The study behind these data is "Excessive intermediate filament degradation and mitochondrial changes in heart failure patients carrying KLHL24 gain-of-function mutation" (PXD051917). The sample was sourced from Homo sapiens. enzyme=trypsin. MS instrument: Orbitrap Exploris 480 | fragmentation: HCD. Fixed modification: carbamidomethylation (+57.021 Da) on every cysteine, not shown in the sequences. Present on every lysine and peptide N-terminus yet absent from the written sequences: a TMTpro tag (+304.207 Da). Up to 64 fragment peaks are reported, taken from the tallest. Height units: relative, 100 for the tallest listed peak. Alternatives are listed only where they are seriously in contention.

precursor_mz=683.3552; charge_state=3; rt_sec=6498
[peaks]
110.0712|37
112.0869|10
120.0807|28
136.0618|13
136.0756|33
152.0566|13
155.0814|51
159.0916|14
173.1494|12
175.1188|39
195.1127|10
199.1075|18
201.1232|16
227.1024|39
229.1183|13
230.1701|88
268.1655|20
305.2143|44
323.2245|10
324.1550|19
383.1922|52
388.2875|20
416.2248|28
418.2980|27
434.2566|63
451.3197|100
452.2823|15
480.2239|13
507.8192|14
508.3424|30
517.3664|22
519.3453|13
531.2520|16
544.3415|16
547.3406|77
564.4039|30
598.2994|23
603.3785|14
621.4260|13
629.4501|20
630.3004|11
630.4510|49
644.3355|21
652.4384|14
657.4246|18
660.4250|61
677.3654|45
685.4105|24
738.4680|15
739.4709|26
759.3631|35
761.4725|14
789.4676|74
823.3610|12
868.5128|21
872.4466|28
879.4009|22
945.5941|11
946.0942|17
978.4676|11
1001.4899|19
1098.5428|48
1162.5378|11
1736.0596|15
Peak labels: 112.0869 imm R-17, 175.1188 y1, 305.2143 cleaved tag, 324.1550 internal EPP, 416.2248 y4-64, 434.2566 b1, 480.2239 y4, 519.3453 a2, 531.2520 y5-64, 547.3406 b2, 598.2994 y11-64^2, 630.3004 y11^2, 644.3355 y6-64, 660.4250 b3, 759.3631 y7-64, 761.4725 a4, 789.4676 b4, 823.3610 y7, 868.5128 b5-18, 872.4466 y8-64, 1001.4899 y9-64, 1098.5428 y10-64, 1162.5378 y10
ID: EILEPPEIDLDASM[Oxidation]R
Estimated probability: 0.99
Close rivals: none found
Modifications: oxidation on M14
Chemical formula: C82[13C]7H147N19[15N]2O31S
Calculated mass: 2047.0468 Da
Mass error: -1.5 ppm
Intensity explained: 40%
Backbone bonds with an ion: 8 of 14
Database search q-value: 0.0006
Protein match: Titin (TTN, Q8WZ42)
Protein's organism: Homo sapiens
Order not shown by the fragments: P6-I8, D9-D11, A12-M14